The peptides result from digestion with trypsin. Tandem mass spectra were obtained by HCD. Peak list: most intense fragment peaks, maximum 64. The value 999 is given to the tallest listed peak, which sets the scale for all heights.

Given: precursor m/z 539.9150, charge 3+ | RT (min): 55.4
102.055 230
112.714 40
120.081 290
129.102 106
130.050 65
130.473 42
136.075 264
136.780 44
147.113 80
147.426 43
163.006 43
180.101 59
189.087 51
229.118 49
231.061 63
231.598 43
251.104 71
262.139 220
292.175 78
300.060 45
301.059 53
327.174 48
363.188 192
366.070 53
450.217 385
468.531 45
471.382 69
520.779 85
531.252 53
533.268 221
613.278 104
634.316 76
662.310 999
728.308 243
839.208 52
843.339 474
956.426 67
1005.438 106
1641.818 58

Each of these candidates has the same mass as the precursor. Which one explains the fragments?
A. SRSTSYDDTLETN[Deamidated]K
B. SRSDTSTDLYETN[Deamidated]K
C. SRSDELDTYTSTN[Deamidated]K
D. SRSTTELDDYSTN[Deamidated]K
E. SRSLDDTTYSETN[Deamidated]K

It's D: SRSTTELDDYSTN[Deamidated]K. b and y ions matched in the spectrum: 3 for A, 3 for B, 4 for C, 11 for D and 3 for E.

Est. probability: 99%
Interpreted peaks:
147.113 y1
262.139 y2
363.188 y3
450.217 y4
613.278 y5
728.308 y6
843.339 y7
956.426 y8
533.268 b5
662.310 b6
1005.438 b9
129.102 y1-18
634.316 a6
189.087 internal ST
229.118 internal LD
231.061 internal DD
251.104 internal YS
102.055 imm E
136.075 imm Y